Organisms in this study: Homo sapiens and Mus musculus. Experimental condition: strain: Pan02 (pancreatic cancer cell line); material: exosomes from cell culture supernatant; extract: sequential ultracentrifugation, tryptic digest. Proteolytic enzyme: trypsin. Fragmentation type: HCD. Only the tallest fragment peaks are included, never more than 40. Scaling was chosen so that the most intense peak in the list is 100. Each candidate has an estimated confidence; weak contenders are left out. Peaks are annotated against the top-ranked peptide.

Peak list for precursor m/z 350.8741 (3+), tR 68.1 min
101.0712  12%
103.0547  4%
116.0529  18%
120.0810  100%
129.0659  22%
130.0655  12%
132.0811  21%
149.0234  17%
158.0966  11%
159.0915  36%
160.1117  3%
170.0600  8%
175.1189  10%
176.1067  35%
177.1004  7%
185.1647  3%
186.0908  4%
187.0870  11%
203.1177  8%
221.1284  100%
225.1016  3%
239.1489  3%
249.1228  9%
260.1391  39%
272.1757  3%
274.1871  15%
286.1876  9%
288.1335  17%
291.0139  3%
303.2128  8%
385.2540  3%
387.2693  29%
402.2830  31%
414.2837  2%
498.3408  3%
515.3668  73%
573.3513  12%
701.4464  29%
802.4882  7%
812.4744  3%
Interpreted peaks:
* 303.2128 = y2 +RK
* 402.2830 = y3 +V
* 515.3668 = y4 +L
* 701.4464 = y5 +W
* 802.4882 = y6 +T
* 249.1228 = b2 +TF
* 286.1876 = y2-NH3
* 385.2540 = y3-NH3
* 498.3408 = y4-NH3
* 221.1284 = a2
* 260.1391 = internal TW-CO
* 288.1335 = internal TW
* 120.0810 = imm. F
* 159.0915 = imm. W
Call: TFTWLVRK (confidence 99%)
Chemical formula: C51H79N13O11
Calculated mass: 1049.6022 Da
Mass error: -1.6 ppm
Intensity explained: 62%
Cleavages seen: 5 of 7
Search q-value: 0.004
From protein: Unconventional myosin-Ic (Myo1c, Q9WTI7)
Position in protein: 389-396
Order taken from the database: T1-F2, R7-K8